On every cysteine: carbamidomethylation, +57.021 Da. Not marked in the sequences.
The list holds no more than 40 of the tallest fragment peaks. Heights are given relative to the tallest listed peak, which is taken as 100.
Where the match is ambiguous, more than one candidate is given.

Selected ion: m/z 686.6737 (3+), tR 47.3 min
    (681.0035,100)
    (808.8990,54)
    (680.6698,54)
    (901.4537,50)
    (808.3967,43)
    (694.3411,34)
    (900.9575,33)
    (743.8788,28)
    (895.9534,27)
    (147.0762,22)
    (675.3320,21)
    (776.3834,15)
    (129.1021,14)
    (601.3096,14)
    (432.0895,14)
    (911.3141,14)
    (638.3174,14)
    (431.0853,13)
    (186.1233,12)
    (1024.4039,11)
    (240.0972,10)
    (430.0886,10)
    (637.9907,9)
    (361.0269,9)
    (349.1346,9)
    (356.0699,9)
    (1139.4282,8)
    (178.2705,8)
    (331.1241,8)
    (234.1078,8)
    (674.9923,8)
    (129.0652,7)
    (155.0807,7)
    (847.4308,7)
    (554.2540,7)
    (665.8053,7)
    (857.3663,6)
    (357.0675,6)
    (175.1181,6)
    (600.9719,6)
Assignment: EQGKEVGETLLYYGCRR (confidence 0.90)
Modified residues: only the fixed ones | Formula: C88H140N26O29S | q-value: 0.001 | Source protein: NADPH--cytochrome P450 reductase (Por, P37040) | Location: 552-568 | Species: Mus musculus
Identified fragments:
681.0035: prec-NH3^3
808.8990: y13^2 M+1
680.6698: prec-H2O^3
901.4537: y15^2 M+1
808.3967: y13^2
694.3411: y11^2
900.9575: y15^2
743.8788: y12^2
601.3096: y9^2
186.1233: int(GK)
240.0972: b2-H2O
554.2540: b5-H2O
857.3663: y6-NH3
175.1181: y1
600.9719: y15^3

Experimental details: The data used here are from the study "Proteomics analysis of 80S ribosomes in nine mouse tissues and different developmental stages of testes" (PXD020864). Organism: Mus musculus. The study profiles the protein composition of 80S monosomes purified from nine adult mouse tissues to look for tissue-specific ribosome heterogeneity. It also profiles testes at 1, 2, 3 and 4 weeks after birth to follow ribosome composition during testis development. The sample: material: kidney; time: adult; extract: 80S ribosome (monosome) proteins. The protein sample was treated with trypsin for digestion. For these measurements the instrument was Orbitrap Fusion Lumos and fragmentation was done by HCD.